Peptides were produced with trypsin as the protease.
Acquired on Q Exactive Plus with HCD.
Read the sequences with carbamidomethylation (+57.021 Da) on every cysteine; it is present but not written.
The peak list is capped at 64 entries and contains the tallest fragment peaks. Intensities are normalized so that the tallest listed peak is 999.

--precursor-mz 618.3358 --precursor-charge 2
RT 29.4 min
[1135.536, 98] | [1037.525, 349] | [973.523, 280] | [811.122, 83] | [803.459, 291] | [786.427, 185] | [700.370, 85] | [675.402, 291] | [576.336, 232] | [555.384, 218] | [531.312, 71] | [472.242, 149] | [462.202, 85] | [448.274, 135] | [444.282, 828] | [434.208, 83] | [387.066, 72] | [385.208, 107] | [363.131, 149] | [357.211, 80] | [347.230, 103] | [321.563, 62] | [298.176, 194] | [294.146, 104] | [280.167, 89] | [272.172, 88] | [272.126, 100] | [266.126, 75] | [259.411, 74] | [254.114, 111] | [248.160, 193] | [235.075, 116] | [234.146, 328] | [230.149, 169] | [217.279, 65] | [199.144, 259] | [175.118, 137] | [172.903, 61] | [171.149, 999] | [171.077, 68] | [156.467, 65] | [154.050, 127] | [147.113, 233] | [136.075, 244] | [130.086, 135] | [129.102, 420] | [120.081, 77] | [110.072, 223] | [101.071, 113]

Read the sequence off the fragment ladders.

Converting the precursor at m/z 618.3358 (2+) to neutral mass gives 1234.657 Da.

y-ion series, C-terminus onward, starting at 19.018 (water plus a proton):
y1 147.113: +128.095 = K
y2 248.160: +101.047 = T
y3 347.230: +99.070 = V
y4 448.274: +101.044 = T
y5 576.336: +128.062 = Q
y6 675.402: +99.066 = V
y7 803.459: +128.057 = Q
y9 1037.525: +234.066 = a mass that would fit M(+15.99) + S
Last y ion to MH+: 198.14 = tentatively V + V

Partial sequence: [gap 198.14][gap 234.066]QVQTVTK.

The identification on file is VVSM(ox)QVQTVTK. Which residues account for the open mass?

Gap 198.14 -> VV (198.137)
Gap 234.066 -> SM(ox) (234.067)
Whole peptide: calculated 1234.659 Da, measured 1234.657.

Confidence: 99%
Peak assignments:
immonium Q	101.071
y_1-H2O	129.102
y_1-NH3	130.086
y_1	147.113
a_2	171.149
b_2	199.144
y_2-H2O	230.149
internal SM(ox)	235.075
y_2	248.160
y_3	347.230
internal SM(ox)Q	363.131
y_4	448.274
internal VSM(ox)Q	462.202
y_5	576.336
y_6	675.402
y_7-NH3	786.427
y_7	803.459
y_9-CH4SO	973.523
y_9	1037.525